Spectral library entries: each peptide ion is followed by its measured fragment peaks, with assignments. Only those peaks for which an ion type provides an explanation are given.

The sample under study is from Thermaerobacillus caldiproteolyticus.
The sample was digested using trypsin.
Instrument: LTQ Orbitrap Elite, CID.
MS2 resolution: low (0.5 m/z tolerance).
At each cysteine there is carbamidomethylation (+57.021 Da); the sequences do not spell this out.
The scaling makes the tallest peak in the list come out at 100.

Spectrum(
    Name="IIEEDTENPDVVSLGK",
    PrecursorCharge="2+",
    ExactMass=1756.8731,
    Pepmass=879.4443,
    peakList=[(404.23,42,"y4"),(405.42,9,"y4 13C"),(503.35,31,"y5"),(602.33,9,"y6"),(701.43,17,"b6"),(766.68,27,"y14^2"),(812.46,13,"b7-H2O"),(814.53,100,"y8"),(815.68,58,"y8 13C"),(830.52,31,"b7"),(831.68,8,"b7 13C"),(926.55,8,"b8-H2O"),(928.58,55,"y9"),(929.57,27,"y9 13C"),(944.48,28,"b8"),(1057.64,25,"y10"),(1058.81,12,"y10 13C"),(1158.67,19,"y11"),(1159.85,11,"y11 13C"),(1237.79,7,"b11-H2O"),(1255.76,17,"b11 or y12-H2O"),(1273.69,22,"y12"),(1274.78,10,"y12 13C"),(1336.78,11,"b12-H2O"),(1337.88,9,"b12-H2O 13C"),(1354.74,26,"b12"),(1355.64,12,"b12 13C"),(1402.87,12,"y13")]
)
Conf.: 99%

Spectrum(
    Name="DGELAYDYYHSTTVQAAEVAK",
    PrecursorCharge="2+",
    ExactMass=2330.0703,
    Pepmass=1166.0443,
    peakList=[(415.24,15,"b4"),(517.20,18,"y5"),(699.39,22,"y7-NH3"),(716.46,27,"y7"),(907.99,16,"b16^2"),(916.49,25,"y9"),(923.58,30,"y16^2"),(927.36,24,"b8"),(958.89,18,"y17^2"),(1015.57,13,"y18^2"),(1072.47,12,"b9-H2O"),(1090.56,14,"b9"),(1091.42,12,"b9 13C"),(1104.55,95,"y11"),(1105.57,49,"y11 13C"),(1227.49,42,"b10"),(1228.47,21,"b10 13C"),(1241.61,100,"y12"),(1242.69,64,"y12 13C"),(1314.60,22,"b11"),(1404.72,52,"y13"),(1405.68,47,"y13 13C"),(1567.77,57,"y14"),(1568.87,32,"y14 13C"),(1597.70,31,"b14-H2O"),(1598.90,22,"b14-H2O 13C"),(1615.70,23,"b14"),(1616.74,23,"b14 13C"),(1682.86,47,"y15"),(1683.84,30,"y15 13C"),(1743.86,16,"b15"),(1744.70,18,"b15 13C"),(1885.82,16,"b17"),(1887.00,13,"b17 13C")]
)
Conf.: 99%

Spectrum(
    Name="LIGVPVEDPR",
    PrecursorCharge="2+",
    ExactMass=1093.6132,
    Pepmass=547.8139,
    peakList=[(175.01,3,"y1"),(199.09,7,"a2"),(227.05,8,"b2"),(272.09,44,"y2"),(284.08,8,"b3"),(355.23,29,"a4"),(383.21,32,"b4"),(384.16,3,"b4 13C"),(516.16,2,"y4"),(538.68,12,"parent-H2O^2"),(712.35,100,"y6"),(713.34,18,"y6 13C"),(823.42,51,"b8"),(824.39,11,"b8 13C"),(868.46,15,"y8"),(869.51,4,"y8 13C")]
)
Conf.: 98%

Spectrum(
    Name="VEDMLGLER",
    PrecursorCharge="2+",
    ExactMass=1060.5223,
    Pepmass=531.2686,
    peakList=[(175.04,3,"y1"),(201.05,20,"a2"),(229.04,35,"b2"),(304.25,11,"y2"),(344.09,21,"b3"),(417.19,7,"y3"),(418.17,2,"y3 13C"),(447.15,4,"a4"),(456.31,3,"y4-H2O"),(474.24,81,"y4"),(475.20,27,"b4"),(476.25,2,"b4 13C"),(481.71,3,"y8^2"),(522.49,31,"parent-H2O^2"),(560.28,8,"a5"),(587.28,36,"y5"),(588.23,44,"b5"),(589.20,7,"b5 13C"),(645.40,3,"b6"),(718.40,16,"y6"),(758.36,7,"b7"),(759.28,3,"b7 13C"),(833.41,100,"y7"),(834.37,39,"y7 13C"),(887.43,3,"b8"),(962.47,7,"y8")]
)
Conf.: 99%